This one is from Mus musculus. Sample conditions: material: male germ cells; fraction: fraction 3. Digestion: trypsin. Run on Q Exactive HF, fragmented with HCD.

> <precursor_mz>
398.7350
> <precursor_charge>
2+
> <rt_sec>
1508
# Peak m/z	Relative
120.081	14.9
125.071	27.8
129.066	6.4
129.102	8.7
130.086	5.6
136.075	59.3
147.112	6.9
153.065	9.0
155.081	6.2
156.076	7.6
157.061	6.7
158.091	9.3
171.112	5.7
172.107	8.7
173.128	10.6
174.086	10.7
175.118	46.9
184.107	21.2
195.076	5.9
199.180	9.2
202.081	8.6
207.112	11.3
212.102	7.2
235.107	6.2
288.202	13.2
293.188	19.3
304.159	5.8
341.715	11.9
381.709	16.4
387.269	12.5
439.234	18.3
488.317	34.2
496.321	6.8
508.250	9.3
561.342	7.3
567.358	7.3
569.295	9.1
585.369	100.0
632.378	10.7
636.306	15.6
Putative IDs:
#1 NPPTVLR 99%
Modified residues: none
Elemental formula: C35H61N11O10
Theoretical neutral mass: 795.4603 Da
Mass error: -6.1 ppm
Share of listed intensity explained: 47%
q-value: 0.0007
Protein: Ribosome biogenesis regulatory protein homolog (Rrs1, Q9CYH6)
Residues: 45-51
Species: Mus musculus
Observed mass: 795.455 Da
Order not shown by the fragments: none
Fragment ions:
585.369: y5
175.118: y1
488.317: y4
184.107: a2
293.188: y5++
288.202: y2
387.269: y3
341.715: y6++
158.091: y1-NH3
567.358: y5-H2O
212.102: b2
195.076: b2-NH3